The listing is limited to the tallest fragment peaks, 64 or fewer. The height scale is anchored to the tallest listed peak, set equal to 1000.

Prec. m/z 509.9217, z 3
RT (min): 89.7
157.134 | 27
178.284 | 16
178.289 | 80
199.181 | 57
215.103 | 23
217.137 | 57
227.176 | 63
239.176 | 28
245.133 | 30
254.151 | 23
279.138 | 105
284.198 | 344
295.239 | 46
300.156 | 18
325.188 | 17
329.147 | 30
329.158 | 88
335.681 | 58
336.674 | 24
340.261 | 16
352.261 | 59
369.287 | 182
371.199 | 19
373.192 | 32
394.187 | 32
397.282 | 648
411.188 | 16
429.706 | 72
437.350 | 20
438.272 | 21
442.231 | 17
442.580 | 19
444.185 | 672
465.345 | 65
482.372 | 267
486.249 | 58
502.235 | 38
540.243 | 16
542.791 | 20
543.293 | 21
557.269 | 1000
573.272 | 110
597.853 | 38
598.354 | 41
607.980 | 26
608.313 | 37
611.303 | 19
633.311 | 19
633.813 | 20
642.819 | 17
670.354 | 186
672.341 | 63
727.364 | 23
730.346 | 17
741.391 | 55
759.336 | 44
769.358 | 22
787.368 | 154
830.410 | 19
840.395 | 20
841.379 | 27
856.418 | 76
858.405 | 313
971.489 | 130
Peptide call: MLQEAVDALLDN[Ammonia-loss]GR
Certainty: 70%
Precursor neutral mass: 1526.743 Da
Ion assignments:
329.158  y3+
444.185  y4+
557.269  y5+
279.138  y5++
670.354  y6+
335.681  y6++
741.391  y7+
371.199  y7++
856.418  y8+
245.133  b2+
373.192  b3+
502.235  b4+
573.272  b5+
672.341  b6+
787.368  b7+
858.405  b8+
971.489  b9+
540.243  y5-NH3+
633.311  y12-H2O++
769.358  b7-H2O+
840.395  b8-H2O+
841.379  b8-NH3+
217.137  a2+
830.410  a8+
199.181  internal-LL-CO
215.103  internal-VD
227.176  internal-LL
300.156  internal-EAV
329.147  internal-QEA
442.231  internal-LQEA
633.813  y12-H2O++ iso1

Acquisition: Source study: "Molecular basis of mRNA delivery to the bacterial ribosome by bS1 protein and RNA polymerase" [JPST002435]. Taxon: Escherichia coli. The study examines how the 30S ribosomal subunit is recruited to mRNAs by ribosomal protein bS1 and RNA polymerase, combining cryo-EM, single-molecule fluorescence and whole-cell cross-linking mass spectrometry. These runs are peptide size-exclusion fractions of one cross-linked E. coli sample enriched by RNA polymerase (RpoB) pull-down, each injected once or twice. Sample conditions: fraction: peptide SEC fraction 10. Proteins were cut into peptides with trypsin. MS2 spectra: HCD, acquired on Orbitrap Fusion Lumos.